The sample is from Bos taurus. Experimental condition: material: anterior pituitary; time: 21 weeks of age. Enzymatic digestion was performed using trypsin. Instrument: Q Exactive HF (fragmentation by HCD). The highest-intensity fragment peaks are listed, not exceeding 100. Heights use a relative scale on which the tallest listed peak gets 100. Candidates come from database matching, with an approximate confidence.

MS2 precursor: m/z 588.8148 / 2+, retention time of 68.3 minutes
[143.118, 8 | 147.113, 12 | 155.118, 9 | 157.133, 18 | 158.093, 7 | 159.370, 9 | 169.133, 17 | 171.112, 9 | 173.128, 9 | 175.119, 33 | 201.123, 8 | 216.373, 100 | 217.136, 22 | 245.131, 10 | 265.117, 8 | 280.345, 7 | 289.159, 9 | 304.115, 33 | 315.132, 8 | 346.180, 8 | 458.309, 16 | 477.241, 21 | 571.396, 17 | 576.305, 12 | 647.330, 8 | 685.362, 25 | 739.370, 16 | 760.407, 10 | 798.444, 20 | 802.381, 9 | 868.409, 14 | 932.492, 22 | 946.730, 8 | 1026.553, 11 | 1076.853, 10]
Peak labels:
* 175.119 = y1
* 289.159 = y3
* 647.330 = y6
* 760.407 = y7
* 932.492 = y9
* 245.131 = b2
* 346.180 = b3
* 158.093 = y1-NH3
* 217.136 = a2
Best match: IMTALNMLGGR [99%]
PTMs: none | Formula: C49H89N15O14S2 | Monoisotopic mass: 1175.6155 Da | Precursor mass error: -0.4 ppm | Backbone bonds with an ion: 6 of 10 | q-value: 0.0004 | Source protein: Glucocorticoid receptor (NR3C1, A0A3Q1M7I4) | Protein positions: 564-574